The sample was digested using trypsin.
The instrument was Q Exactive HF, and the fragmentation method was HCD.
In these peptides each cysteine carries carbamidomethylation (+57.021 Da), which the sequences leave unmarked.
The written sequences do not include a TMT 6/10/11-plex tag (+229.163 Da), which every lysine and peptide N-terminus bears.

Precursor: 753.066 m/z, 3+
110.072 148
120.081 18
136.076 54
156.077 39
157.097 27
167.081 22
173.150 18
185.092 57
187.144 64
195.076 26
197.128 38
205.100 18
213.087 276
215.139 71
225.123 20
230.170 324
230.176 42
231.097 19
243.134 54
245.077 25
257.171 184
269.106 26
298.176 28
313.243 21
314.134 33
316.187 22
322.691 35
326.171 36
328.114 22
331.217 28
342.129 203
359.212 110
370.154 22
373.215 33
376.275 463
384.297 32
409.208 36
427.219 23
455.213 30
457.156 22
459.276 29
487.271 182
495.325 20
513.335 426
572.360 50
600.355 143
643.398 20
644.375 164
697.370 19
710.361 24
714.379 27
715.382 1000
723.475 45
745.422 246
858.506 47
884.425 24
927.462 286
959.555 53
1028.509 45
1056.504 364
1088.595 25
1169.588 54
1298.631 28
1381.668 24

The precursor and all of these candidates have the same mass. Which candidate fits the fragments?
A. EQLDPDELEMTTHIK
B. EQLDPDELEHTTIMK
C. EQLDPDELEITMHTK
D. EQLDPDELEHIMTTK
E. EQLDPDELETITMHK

E fits best.

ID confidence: very strong
Labelled peaks:
376.275  y1
513.335  y2
257.171  y2(2+)
644.375  y3
322.691  y3(2+)
745.422  y4
373.215  y4(2+)
858.506  y5
959.555  y6
1088.595  y7
359.212  b1
487.271  b2
600.355  b3
715.382  b4
927.462  b6
1056.504  b7
1169.588  b8
1298.631  b9
495.325  y2-18
714.379  y10-18(2+)
697.370  b4-18
1381.668  b10-18
331.217  a1
459.276  a2
572.360  a3
1028.509  a7
185.092  int. DP-28
187.144  int. TI-28
197.128  int. TI-18
213.087  int. DP
215.139  int. TI
225.123  int. EL-18
231.097  int. ET
243.134  int. EL
245.077  int. DE
269.106  int. MH
298.176  int. TIT-18
316.187  int. TIT
326.171  int. LDP
328.114  int. DPD
342.129  int. PDE
370.154  int. TMH
455.213  int. PDEL
457.156  int. DPDE
110.072  immonium H
230.170  tag ion